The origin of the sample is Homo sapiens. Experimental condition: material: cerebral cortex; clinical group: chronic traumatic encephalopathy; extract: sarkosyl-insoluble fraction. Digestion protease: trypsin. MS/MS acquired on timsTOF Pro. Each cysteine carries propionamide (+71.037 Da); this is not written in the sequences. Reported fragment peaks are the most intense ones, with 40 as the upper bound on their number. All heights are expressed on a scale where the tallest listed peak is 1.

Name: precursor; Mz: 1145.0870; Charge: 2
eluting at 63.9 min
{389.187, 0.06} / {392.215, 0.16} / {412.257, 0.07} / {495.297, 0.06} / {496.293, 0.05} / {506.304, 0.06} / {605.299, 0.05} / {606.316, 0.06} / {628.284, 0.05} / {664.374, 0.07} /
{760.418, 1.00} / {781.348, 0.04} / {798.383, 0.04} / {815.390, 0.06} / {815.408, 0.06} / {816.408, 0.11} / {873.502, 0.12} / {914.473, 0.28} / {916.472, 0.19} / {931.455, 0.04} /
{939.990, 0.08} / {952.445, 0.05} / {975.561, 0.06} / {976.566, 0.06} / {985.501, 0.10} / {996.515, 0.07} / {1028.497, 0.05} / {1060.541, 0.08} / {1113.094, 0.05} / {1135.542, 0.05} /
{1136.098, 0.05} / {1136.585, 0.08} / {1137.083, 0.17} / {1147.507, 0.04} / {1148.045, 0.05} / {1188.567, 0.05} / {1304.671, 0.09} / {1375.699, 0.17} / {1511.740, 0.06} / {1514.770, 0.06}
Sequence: AVQLM(ox)QQVASN(deam)GATLPSALSASK, likely
Measured neutral mass: 2288.159 Da
What each peak is:
392.215  y4
760.418  y8
873.502  y9
1304.671  y14
1375.699  y15
412.257  b4
815.408  b7
914.473  b8
985.501  b9
798.383  b7-NH3
1511.740  b15-H2O
1113.094  prec-CH4SO++
1136.098  prec-H2O++
1136.585  prec-NH3++
389.187  internal QLM(ox)
1137.083  prec-NH3++ M+1